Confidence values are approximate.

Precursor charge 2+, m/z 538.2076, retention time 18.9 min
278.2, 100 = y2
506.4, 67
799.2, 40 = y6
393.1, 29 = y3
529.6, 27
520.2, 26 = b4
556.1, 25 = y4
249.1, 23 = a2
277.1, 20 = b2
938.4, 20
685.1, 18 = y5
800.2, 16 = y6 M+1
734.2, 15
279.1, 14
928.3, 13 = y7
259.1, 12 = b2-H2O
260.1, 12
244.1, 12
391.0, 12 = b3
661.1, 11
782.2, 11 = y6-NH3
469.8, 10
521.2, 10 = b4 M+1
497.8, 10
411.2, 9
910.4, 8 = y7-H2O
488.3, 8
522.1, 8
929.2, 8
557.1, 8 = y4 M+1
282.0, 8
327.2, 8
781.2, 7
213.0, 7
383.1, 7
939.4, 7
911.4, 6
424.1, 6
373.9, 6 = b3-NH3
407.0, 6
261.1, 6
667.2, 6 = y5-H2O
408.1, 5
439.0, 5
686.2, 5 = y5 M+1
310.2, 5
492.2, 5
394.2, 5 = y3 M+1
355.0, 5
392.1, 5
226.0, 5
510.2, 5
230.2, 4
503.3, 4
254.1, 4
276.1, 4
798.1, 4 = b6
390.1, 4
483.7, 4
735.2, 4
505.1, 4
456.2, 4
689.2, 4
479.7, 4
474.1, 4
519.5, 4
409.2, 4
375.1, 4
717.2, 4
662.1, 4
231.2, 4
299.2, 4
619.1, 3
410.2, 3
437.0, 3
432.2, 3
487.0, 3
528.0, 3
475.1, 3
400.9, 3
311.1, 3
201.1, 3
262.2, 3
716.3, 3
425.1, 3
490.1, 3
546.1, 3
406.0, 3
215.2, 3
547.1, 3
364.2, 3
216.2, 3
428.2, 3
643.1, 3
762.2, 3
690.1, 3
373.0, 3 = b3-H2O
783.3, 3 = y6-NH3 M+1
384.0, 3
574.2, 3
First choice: M[Oxidation]ENEYDMK
Probability: 0.99
PTMs: oxidation on M1; Monoisotopic mass: 1074.3998 Da; Error: +0.8 ppm; Backbone bonds with an ion: 6 of 7; Source protein: Immunity protein YwqK (ywqK, P96723); Residues: 1-8; Protein's organism: Bacillus subtilis

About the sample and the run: Sample: Bacillus subtilis subsp. subtilis NCIB 3610 = ATCC 6051 = DSM 10. Experimental condition: strain: NCIB 3610; material: pellicle biofilm cells; time: 28 h. Protease used: trypsin. Acquired with HCD fragmentation. Expect fragment mass errors of up to 0.5 m/z.